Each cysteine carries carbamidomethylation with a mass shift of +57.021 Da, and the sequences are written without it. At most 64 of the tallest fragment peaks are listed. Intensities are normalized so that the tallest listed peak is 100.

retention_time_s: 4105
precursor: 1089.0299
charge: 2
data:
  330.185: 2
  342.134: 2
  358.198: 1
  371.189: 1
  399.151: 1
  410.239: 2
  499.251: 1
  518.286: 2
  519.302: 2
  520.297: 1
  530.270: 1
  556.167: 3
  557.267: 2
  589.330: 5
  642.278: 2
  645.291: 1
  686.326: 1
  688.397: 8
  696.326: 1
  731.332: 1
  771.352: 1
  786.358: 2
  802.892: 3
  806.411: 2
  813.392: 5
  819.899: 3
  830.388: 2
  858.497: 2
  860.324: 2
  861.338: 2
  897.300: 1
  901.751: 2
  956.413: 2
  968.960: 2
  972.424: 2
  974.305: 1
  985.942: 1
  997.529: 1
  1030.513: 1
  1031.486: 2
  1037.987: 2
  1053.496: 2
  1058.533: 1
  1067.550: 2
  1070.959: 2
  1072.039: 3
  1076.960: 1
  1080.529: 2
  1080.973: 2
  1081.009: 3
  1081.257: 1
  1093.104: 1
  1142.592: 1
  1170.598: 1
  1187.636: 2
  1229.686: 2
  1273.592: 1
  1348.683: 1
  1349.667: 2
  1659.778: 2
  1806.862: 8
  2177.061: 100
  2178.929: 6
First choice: AGLEWSSVCTNNGLVAGVQSK
Assignment confidence: high
Error: -6.0 ppm
Share of listed intensity explained: 63%
Cleavages seen: 10 of 20
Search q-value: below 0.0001
Observed mass: 2176.045 Da
Order not fixed by the main ion series: G2-E4, T10-N12, G13-L14, G17-K21
Annotation: 371.189 (b4+), 518.286 (y5+), 557.267 (b5+), 589.330 (y6+), 688.397 (y7+), 731.332 (b7+), 830.388 (b8+), 858.497 (y9+), 972.424 (b9-H2O+), 1053.496 (y20++), 1080.529 (precursor-NH3++), 1170.598 (y12-NH3+), 1187.636 (y12+), 1659.778 (b16+), 1806.862 (y17+), 2177.061 (precursor+)

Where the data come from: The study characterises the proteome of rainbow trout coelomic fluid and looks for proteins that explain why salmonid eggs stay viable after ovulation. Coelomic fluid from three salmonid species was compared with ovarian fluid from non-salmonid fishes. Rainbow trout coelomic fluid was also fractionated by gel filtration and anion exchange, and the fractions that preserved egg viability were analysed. Peptides were generated by digestion with trypsin. Acquisition instrument: timsTOF Pro.